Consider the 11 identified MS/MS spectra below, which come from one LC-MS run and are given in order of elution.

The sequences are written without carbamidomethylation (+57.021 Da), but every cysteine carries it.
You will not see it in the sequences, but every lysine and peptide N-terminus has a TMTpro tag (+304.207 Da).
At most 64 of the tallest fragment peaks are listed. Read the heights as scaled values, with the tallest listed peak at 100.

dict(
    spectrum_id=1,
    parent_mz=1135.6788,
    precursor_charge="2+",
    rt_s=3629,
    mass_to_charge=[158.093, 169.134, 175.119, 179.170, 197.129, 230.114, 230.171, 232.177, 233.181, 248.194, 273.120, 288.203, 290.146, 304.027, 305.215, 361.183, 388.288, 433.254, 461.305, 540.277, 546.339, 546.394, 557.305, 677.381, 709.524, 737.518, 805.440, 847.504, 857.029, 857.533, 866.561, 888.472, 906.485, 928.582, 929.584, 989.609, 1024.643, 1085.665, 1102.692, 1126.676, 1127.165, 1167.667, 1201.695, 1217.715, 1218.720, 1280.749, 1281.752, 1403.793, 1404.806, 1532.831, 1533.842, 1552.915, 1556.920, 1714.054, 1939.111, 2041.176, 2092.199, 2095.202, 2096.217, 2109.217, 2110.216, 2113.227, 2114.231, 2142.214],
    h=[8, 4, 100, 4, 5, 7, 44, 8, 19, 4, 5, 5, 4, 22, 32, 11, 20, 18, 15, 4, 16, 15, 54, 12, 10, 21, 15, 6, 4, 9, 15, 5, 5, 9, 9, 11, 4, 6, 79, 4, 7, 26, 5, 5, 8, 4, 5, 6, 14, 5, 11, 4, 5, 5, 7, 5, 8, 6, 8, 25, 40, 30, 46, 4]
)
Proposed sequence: KEWDLKPVADR with an M+1 precursor, 99%
Formula: C85[13C]21H172N20[15N]6O27 | Cleavages seen: 9 of 10
Peak labels: 175.119 (y1), 1102.692 (y7), 557.305 (y5), 305.215 (tag ion), 1167.667 (b4), 737.518 (b1), 546.394 (int. LK), 866.561 (b2), 1404.806 (y9 iso1), 361.183 (y3), 989.609 (y6), 1533.842 (y10 iso1), 709.524 (a1), 857.533 (b6++ iso1), 1218.720 (y8 iso1), 158.093 (y1-NH3), 1085.665 (y7-NH3), 1403.793 (y9), 847.504 (int. WDLK), 197.129 (int. PV), 1217.715 (y8), 1532.831 (y10), 273.120 (y2-NH3), 1281.752 (b5 iso1), 540.277 (y5-NH3), 1024.643 (a3), 1280.749 (b5), 1126.676 (precursor-NH3++), 857.029 (b6++), 290.146 (y2), 169.134 (int. PV-CO)

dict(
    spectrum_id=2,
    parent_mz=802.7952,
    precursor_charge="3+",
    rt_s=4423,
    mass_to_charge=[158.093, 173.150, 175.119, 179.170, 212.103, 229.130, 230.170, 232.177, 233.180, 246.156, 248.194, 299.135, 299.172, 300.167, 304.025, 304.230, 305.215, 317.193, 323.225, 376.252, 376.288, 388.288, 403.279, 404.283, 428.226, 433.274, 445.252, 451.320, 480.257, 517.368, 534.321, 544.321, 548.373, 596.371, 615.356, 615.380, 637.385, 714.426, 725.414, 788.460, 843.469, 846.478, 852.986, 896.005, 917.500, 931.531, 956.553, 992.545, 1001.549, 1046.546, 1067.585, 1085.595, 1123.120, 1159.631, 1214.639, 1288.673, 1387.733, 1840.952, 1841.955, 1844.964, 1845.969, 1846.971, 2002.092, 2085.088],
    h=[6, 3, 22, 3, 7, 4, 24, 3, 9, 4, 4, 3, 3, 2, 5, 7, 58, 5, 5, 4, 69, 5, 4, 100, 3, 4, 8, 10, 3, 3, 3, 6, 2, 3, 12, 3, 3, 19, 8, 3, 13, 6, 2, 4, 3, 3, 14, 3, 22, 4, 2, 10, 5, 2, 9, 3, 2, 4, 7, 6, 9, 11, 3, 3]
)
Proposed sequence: VPNSGKEEIEVAVQAAR with an M+1 precursor, 99%
Formula: C92[13C]14H179N25[15N]4O33 | Cleavages seen: 13 of 16
Peak labels: 404.283 (b1), 376.288 (a1), 305.215 (tag ion), 1001.549 (y16++), 175.119 (y1), 714.426 (y7), 956.553 (y9), 843.469 (y8), 615.356 (y6), 1085.595 (y10), 1214.639 (y11), 445.252 (y4), 725.414 (b8++), 212.103 (int. PN), 544.321 (y5), 158.093 (y1-NH3), 846.478 (b10++), 317.193 (y3), 896.005 (b11++), 229.130 (y2-NH3), 246.156 (y2), 917.500 (int. PNSGKE), 931.531 (b12++), 788.460 (int. PNSGK), 596.371 (b6++), 299.135 (int. PNS), 428.226 (y4-NH3), 992.545 (y16-H2O++), 2002.092 (y16), 615.380 (b3), 299.172 (int. AVQ), 300.167 (y3-NH3), 1067.585 (y10-H2O)

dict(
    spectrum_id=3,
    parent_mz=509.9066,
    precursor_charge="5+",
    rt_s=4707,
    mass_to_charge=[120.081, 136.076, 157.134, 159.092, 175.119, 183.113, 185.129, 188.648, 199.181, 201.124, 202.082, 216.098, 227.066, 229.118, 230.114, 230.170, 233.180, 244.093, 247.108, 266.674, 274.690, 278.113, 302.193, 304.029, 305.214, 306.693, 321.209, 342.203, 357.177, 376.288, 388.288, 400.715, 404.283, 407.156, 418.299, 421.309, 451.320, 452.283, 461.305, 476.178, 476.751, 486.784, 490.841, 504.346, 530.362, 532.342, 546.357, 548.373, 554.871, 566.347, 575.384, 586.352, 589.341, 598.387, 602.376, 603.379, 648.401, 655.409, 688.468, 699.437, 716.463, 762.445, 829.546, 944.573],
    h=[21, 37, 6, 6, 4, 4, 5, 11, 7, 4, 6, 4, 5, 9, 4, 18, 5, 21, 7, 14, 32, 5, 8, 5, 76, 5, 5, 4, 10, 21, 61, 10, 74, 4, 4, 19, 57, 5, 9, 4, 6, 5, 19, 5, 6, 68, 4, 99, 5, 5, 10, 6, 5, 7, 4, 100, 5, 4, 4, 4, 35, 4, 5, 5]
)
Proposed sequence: VQALLDQYNSQKPK with an M+1 precursor, 99%
Formula: C96[13C]21H193N23[15N]6O32 | Cleavages seen: 12 of 13 | Protein: Catalase (Cat, P04762)
Peak labels: 603.379 (b3), 548.373 (y2), 305.214 (tag ion), 404.283 (b1), 532.342 (b2), 451.320 (y1), 136.076 (Imm-Y), 716.463 (b4), 274.690 (y2++), 244.093 (int. DQ), 376.288 (a1), 490.841 (y3++), 575.384 (a3), 357.177 (int. LDQ), 229.118 (int. LD), 598.387 (y5++), 586.352 (b3-NH3), 157.134 (int. AL-CO), 202.082 (int. NS), 530.362 (y2-H2O), 554.871 (y4++), 648.401 (int. SQK), 278.113 (int. YN), 829.546 (b5), 504.346 (a2), 944.573 (b6), 185.129 (int. AL), 216.098 (int. SQ), 201.124 (int. LD-CO), 699.437 (b4-NH3), 688.468 (a4), 407.156 (int. DQY), 655.409 (y6++), 762.445 (int. NSQK), 546.357 (y4-NH3++), 342.203 (int. LLD)

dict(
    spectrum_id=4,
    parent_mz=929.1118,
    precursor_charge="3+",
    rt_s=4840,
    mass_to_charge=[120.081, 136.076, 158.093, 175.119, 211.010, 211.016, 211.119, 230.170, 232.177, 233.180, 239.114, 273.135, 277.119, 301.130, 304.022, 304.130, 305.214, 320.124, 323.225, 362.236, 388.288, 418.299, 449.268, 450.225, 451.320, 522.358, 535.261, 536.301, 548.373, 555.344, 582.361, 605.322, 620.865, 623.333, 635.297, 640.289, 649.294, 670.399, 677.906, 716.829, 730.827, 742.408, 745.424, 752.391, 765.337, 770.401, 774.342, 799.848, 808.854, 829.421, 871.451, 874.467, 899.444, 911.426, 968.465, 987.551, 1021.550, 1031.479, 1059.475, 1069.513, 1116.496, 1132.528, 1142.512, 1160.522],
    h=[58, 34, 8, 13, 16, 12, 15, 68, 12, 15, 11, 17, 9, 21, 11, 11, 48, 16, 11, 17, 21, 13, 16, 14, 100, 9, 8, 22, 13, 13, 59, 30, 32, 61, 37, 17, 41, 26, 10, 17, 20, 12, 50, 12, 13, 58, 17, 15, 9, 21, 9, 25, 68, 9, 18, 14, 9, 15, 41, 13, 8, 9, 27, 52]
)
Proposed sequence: GSSSFECTHYSSYLEYMK with an M+1 precursor, 99%
Formula: C111[13C]14H184N24[15N]4O39S2 | Cleavages seen: 16 of 17 | Protein: Catechol O-methyltransferase (Comt, P22734)
Peak labels: 451.320 (y1), 899.444 (b6), 623.333 (b4), 582.361 (y2), 120.081 (Imm-F), 770.401 (b5), 1160.522 (b8), 745.424 (y3), 305.214 (tag ion), 1059.475 (b7), 649.294 (b9++), 136.076 (Imm-Y), 605.322 (b4-H2O), 1142.512 (b8-H2O), 874.467 (y4), 536.301 (b3), 301.130 (int. HY), 730.827 (b10++), 774.342 (b11++), 273.135 (int. HY-CO), 640.289 (b9-H2O++), 362.236 (b1), 449.268 (b2), 211.119 (int. TH-CO), 1031.479 (a7), 987.551 (y5), 765.337 (b11-H2O++), 752.391 (b5-H2O), 742.408 (a5), 239.114 (int. TH), 808.854 (b12-H2O++), 871.451 (a6), 1132.528 (a8), 277.119 (int. FE), 1116.496 (y15-NH3++)

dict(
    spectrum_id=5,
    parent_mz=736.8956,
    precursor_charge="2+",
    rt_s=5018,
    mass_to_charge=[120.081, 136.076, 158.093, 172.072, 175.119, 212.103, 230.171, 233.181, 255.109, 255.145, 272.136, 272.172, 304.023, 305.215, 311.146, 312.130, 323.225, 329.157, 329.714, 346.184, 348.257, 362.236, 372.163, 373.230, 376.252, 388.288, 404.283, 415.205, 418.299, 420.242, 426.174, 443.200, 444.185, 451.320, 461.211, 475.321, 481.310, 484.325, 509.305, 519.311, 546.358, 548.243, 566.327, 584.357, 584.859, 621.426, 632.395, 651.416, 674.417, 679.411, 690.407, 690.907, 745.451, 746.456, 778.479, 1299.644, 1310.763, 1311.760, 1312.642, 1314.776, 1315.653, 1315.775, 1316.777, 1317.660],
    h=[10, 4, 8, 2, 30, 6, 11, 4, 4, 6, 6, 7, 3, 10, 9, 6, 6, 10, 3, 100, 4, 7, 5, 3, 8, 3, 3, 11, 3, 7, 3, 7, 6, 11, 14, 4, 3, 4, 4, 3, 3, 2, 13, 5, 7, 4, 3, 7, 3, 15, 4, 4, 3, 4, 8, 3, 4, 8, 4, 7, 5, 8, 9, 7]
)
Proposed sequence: GFGIVFSN(+0.98)GNR, 99%
Formula: C60[13C]7H102N16[15N]2O19 | Precursor error: +1.5 ppm | Cleavages seen: 9 of 10
Peak labels: 346.184 (y3), 175.119 (y1), 679.411 (b4), 461.211 (y4), 566.327 (b3), 120.081 (Imm-F), 305.215 (tag ion), 329.157 (y3-NH3), 158.093 (y1-NH3), 778.479 (b5), 651.416 (a4), 362.236 (b1), 443.200 (y4-H2O), 272.136 (y2-NH3), 444.185 (y4-NH3), 509.305 (b2), 481.310 (a2), 172.072 (int. GN), 548.243 (y5)

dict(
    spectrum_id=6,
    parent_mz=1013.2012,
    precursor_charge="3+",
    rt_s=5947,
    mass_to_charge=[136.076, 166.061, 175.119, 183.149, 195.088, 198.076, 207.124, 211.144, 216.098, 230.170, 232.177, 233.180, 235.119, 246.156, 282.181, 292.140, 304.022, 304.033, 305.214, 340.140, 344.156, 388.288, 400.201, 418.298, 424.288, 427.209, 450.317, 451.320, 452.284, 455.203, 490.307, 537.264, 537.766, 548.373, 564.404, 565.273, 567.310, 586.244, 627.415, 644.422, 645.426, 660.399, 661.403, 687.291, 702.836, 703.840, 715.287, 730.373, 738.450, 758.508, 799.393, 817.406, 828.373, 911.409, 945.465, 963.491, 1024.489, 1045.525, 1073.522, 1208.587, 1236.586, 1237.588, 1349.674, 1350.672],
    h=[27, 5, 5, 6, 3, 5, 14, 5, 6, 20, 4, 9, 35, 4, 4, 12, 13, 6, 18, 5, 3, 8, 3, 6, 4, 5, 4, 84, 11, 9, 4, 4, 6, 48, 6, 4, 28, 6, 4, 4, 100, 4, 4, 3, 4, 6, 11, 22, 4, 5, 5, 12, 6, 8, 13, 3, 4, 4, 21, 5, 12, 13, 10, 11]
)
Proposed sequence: FDYSQQYIPHGYMELTIPPK with an M+2 precursor, 99%
Formula: C130[13C]14H213N27[15N]4O38S | Cleavages seen: 12 of 19 | Protein: Kynurenine 3-monooxygenase (Kmo, O88867)
Peak labels: 645.426 (y3), 451.320 (y1), 548.373 (y2), 235.119 (int. PH), 567.310 (b2), 136.076 (Imm-Y), 730.373 (b3), 1073.522 (b6), 305.214 (tag ion), 207.124 (int. PH-CO), 945.465 (b5), 1237.588 (b7 iso1), 292.140 (int. PHG), 1236.586 (b7), 817.406 (b4), 1350.672 (b8 iso1), 715.287 (int. PHGYME), 452.284 (b1), 1349.674 (b8), 455.203 (int. PHGY), 586.244 (int. PHGYM), 216.098 (int. SQ), 183.149 (int. IP-CO), 211.144 (int. IP), 799.393 (b4-H2O), 1208.587 (a7), 758.508 (y4), 627.415 (y3-H2O), 1045.525 (a6), 424.288 (a1), 344.156 (int. SQQ), 195.088 (int. HG)

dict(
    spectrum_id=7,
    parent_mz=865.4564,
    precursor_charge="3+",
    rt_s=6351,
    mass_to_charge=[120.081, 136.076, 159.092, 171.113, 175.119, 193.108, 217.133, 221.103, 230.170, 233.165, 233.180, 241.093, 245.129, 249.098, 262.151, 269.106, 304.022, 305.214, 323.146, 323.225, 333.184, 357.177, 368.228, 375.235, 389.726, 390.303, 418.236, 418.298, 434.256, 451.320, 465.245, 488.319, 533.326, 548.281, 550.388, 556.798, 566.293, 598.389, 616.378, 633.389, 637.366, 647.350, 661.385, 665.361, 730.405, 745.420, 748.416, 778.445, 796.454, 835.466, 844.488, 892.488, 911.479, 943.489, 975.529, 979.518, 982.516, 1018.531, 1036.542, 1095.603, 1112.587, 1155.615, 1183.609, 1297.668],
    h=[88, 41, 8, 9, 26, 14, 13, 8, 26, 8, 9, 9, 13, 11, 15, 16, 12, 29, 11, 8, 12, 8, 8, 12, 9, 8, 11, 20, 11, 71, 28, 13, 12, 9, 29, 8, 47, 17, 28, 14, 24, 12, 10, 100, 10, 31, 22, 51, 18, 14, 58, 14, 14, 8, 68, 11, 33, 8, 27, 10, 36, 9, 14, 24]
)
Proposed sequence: CTVIGGSGFLGQHMVEQLLSR with an M+1 precursor, 99%
Formula: C106[13C]7H186N30[15N]2O33S2 | Cleavages seen: 19 of 20 | Protein: Sterol-4-alpha-carboxylate 3-dehydrogenase, decarboxylating (Nsdhl, Q5PPL3)
Peak labels: 665.361 (b3), 120.081 (Imm-F), 975.529 (y8), 844.488 (y7), 778.445 (b4), 566.293 (b2), 1112.587 (y9), 745.420 (y6), 305.214 (tag ion), 465.245 (b1), 616.378 (y5), 1036.542 (b8), 175.119 (y1), 1297.668 (y11), 637.366 (a3), 269.106 (int. HM), 262.151 (y2), 1183.609 (b9), 892.488 (b6), 835.466 (b5), 488.319 (y4), 647.350 (b3-H2O), 375.235 (y3), 323.146 (int. GQH), 979.518 (b7), 548.281 (b2-H2O), 171.113 (int. IG), 1155.615 (a9), 556.798 (y9++), 1018.531 (b8-H2O), 357.177 (int. VEQ)

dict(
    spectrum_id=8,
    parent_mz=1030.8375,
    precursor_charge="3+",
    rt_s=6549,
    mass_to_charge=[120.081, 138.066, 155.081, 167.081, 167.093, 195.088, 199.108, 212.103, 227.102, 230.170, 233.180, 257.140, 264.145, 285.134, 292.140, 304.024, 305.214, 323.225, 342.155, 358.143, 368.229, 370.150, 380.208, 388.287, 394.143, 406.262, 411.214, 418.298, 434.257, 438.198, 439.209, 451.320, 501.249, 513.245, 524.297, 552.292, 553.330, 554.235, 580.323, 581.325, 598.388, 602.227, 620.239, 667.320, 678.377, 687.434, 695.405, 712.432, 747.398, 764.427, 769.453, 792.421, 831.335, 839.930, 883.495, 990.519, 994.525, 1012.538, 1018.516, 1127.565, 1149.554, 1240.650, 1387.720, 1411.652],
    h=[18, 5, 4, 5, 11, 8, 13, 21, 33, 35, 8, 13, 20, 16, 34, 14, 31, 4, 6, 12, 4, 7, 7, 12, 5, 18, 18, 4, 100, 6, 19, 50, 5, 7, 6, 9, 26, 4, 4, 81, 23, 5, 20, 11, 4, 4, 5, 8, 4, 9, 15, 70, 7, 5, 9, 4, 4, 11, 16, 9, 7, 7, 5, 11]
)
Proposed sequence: EFPNPEMFDPGHFLDENGNFK with an M+1 precursor, 99%
Formula: C129[13C]14H203N29[15N]4O41S | Cleavages seen: 16 of 20
Peak labels: 434.257 (b1), 581.325 (b2), 792.421 (b4), 451.320 (y1), 292.140 (int. PGH), 227.102 (int. PE), 305.214 (tag ion), 553.330 (a2), 598.388 (y2), 212.103 (int. PN), 620.239 (int. PEMFD), 439.209 (int. PGHF), 406.262 (a1), 120.081 (Imm-F), 1018.516 (b6), 285.134 (int. HF), 769.453 (y4), 257.140 (int. HF-CO), 199.108 (int. PE-CO), 358.143 (int. PEM), 667.320 (int. PGHFLD), 1411.652 (b9), 167.093 (int. GH-CO), 1012.538 (y6), 883.495 (y5), 552.292 (int. PGHFL), 764.427 (a4), 1127.565 (y7), 195.088 (int. GH), 712.432 (y3), 513.245 (int. HFLD), 1149.554 (b7), 1240.650 (y8), 342.155 (int. GHF), 438.198 (int. PNPE), 394.143 (int. MFD), 695.405 (y3-NH3), 839.930 (y12++), 1387.720 (y9), 678.377 (b3), 990.519 (a6), 994.525 (y6-H2O), 155.081 (int. PG)

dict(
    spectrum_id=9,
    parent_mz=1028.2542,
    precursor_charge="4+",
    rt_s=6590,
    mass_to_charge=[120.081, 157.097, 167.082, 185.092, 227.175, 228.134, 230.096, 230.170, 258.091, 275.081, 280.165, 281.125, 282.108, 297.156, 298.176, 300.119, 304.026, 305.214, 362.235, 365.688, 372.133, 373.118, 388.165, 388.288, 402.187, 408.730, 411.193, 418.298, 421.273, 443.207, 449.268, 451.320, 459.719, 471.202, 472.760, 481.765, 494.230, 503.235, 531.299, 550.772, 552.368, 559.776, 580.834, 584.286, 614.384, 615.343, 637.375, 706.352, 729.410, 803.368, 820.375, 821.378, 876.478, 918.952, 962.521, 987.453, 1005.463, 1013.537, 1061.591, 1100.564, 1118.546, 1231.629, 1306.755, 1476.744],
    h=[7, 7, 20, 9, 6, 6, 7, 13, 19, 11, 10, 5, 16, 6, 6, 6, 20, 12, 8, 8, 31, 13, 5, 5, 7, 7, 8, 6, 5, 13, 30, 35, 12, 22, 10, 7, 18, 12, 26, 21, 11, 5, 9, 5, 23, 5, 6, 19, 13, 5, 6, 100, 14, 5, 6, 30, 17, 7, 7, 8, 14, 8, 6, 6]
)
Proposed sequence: GSPCDPSLILNCAPCNVICSITFQSHFDYK with an M+1 precursor, 95%
Formula: C167[13C]14H280N42[15N]4O54S4 | Cleavages seen: 15 of 29
Peak labels: 821.378 (b5), 451.320 (y1), 372.133 (int. PCN), 987.453 (b7-H2O), 449.268 (b2), 614.384 (y2), 471.202 (int. PCNV), 167.082 (int. SP-H2O), 258.091 (int. PC), 706.352 (b4), 1005.463 (b7), 282.108 (int. DPS-H2O), 876.478 (y4), 1118.546 (b8), 729.410 (y3), 373.118 (int. PCD), 305.214 (tag ion), 275.081 (int. NC), 280.165 (int. PSL-H2O), 185.092 (int. SP), 1100.564 (y6), 362.235 (b1), 1231.629 (b9), 120.081 (Imm-F), 1013.537 (y5), 230.096 (int. PC-CO), 157.097 (int. SP-CO), 227.175 (int. LI), 228.134 (int. LN), 1476.744 (y9), 300.119 (int. DPS), 298.176 (int. PSL), 388.165 (int. LNC), 918.952 (y12++), 584.286 (int. PCNVI), 803.368 (b5-H2O), 421.273 (a2)

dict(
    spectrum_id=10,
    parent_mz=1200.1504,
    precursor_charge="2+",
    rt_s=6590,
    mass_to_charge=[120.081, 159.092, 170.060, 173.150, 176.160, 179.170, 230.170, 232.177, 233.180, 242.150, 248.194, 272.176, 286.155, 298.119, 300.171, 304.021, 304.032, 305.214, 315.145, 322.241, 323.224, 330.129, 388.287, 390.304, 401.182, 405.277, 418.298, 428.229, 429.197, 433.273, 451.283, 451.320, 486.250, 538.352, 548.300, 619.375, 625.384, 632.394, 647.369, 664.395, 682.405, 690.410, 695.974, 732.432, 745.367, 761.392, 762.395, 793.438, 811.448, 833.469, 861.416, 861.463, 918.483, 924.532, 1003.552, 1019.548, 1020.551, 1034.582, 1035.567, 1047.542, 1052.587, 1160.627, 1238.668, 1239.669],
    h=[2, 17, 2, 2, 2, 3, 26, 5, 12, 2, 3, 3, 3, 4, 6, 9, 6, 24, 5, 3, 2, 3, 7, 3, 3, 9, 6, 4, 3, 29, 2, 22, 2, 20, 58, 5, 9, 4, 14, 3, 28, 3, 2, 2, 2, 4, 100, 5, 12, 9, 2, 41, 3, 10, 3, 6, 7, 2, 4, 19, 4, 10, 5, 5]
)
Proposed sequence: QDVDVWLWQLEGSSK with an M+1 precursor, 99%
Formula: C97[13C]14H170N22[15N]4O32 | Cleavages seen: 14 of 14 | Protein: 3-hydroxyanthranilate 3,4-dioxygenase (Haao, P46953)
Peak labels: 762.395 (b4), 548.300 (b2), 861.463 (b5), 433.273 (b1), 682.405 (y4), 305.214 (tag ion), 451.320 (y1), 538.352 (y2), 1047.542 (b6), 159.092 (Imm-W), 647.369 (b3), 811.448 (y5), 1160.627 (b7), 924.532 (y6), 405.277 (a1), 625.384 (y3), 833.469 (a5), 1020.551 (a6 iso1), 300.171 (int. WL), 1019.548 (a6), 619.375 (a3), 793.438 (y5-H2O), 315.145 (int. WQ), 1239.669 (y8 iso1), 1238.668 (y8), 1052.587 (y7), 428.229 (int. LWQ), 1035.567 (y7-NH3), 429.197 (int. DVDV), 401.182 (int. DVW), 272.176 (int. WL-CO), 286.155 (int. VW), 330.129 (int. DVD), 664.395 (y4-H2O), 1034.582 (y7-H2O), 486.250 (int. WLW), 745.367 (b4-NH3), 242.150 (int. QL)

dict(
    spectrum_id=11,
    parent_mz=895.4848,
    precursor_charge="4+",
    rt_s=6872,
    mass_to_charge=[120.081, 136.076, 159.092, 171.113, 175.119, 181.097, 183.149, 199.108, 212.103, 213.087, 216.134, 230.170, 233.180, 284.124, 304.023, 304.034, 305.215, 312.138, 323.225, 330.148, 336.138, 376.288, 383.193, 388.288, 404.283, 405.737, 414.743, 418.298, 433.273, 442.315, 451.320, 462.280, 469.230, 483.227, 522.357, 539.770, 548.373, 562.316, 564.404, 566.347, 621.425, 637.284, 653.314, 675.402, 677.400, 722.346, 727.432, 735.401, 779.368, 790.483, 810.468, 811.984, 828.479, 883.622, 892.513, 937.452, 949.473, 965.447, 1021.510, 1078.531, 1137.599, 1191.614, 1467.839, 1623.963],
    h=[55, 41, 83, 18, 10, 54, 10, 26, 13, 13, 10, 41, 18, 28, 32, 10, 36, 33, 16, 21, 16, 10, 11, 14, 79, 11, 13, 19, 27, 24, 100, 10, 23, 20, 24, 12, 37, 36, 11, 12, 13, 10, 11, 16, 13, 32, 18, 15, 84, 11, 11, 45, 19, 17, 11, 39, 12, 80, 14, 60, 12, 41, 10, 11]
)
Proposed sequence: QECGWLLPTMMGFVPADVELDKK with an M+2 precursor, 90%
Formula: C143[13C]21H261N31[15N]6O44S3 | Cleavages seen: 10 of 22 | Protein: Liver carboxylesterase 1F (Ces1f, Q64573)
Peak labels: 451.320 (y1), 779.368 (b4), 159.092 (Imm-W), 965.447 (b5), 1078.531 (b6), 120.081 (Imm-F), 181.097 (int. PT-H2O), 811.984 (y9++), 1191.614 (b7), 937.452 (a5), 562.316 (b2), 305.215 (tag ion), 312.138 (int. PTM-H2O), 722.346 (b3), 284.124 (int. PAD), 433.273 (b1), 199.108 (int. PT), 442.315 (y2++), 330.148 (int. PTM), 171.113 (int. PT-CO), 883.622 (y2), 336.138 (int. MGF), 383.193 (int. VPAD)

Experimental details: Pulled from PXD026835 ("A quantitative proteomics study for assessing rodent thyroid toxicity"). This sample is of Rattus norvegicus origin. Conditions of this sample: strain: Wistar (RjHan:WI), male; material: liver; fraction: 1. Cleaved with trypsin. Spectra were recorded on Q Exactive HF using HCD fragmentation.